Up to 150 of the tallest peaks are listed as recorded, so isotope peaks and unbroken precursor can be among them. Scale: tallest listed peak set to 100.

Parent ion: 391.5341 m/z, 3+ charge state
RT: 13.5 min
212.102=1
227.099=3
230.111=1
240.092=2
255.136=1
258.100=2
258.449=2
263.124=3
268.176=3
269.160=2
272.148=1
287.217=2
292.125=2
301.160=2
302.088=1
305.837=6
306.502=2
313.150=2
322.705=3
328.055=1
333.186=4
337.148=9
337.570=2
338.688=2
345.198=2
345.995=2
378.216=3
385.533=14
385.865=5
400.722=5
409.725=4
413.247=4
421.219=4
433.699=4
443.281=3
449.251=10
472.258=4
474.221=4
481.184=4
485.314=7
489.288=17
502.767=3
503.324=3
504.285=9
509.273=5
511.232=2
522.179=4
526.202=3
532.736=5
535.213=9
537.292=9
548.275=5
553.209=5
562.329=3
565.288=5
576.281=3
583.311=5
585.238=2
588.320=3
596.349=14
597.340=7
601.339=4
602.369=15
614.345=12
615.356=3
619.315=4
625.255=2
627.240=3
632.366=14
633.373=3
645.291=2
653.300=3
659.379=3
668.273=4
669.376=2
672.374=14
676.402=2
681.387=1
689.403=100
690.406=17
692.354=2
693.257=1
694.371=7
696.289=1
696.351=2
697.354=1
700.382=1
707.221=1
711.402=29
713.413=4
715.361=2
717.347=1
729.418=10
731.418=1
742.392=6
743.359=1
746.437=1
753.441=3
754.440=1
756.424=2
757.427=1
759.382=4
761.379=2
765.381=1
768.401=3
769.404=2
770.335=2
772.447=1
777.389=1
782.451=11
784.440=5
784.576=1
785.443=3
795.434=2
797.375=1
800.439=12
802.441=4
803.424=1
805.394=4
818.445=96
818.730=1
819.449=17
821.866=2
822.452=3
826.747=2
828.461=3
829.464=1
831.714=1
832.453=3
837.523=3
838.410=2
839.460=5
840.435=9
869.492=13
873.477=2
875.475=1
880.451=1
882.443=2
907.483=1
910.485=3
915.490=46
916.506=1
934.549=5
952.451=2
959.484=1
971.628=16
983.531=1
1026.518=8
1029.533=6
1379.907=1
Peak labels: 333.186 -> y2 +KW, 489.288 -> y3 +R, 602.369 -> y4 +I, 689.403 -> y5 +S, 345.198 -> y5^2, 818.445 -> y6 +E, 409.725 -> y6^2, 915.490 -> y7 +P, 305.837 -> y7^3, 258.100 -> b2 +QE, 472.258 -> y3-17, 672.374 -> y5-17, 800.439 -> y6-18, 400.722 -> y6-18^2, 449.251 -> y7-18^2, 1026.518 -> y8-18, 240.092 -> b2-18, 337.148 -> b3-18, 553.209 -> b5-18, 230.111 -> a2, 385.533 -> parent-18^3, 227.099 -> int(EP), 485.314 -> int(SIRK), 583.311 -> int(PESIR), 711.402 -> int(PESIRK), 385.865 -> parent-18^3 iso1, 690.406 -> y5 iso1, 819.449 -> y6 iso1, 916.506 -> y7 iso1
Best hit: QEPESIRKW
Assignment confidence: 99%
Error: -15.4 ppm; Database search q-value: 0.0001; Precursor neutral mass: 1171.580 Da; Residues whose order the peaks leave open: Q1-E2, K8-W9

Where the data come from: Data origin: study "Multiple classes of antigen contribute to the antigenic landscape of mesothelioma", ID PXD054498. The sample was obtained from Homo sapiens. Conditions of this sample: material: pleural effusion cells; clinical group: epithelioid malignant pleural mesothelioma; extract: HLA class I peptides (W6/32 immunoprecipitation). The workflow contained no protease digestion step. The spectra were recorded on Bruker Daltonics timsTOF series.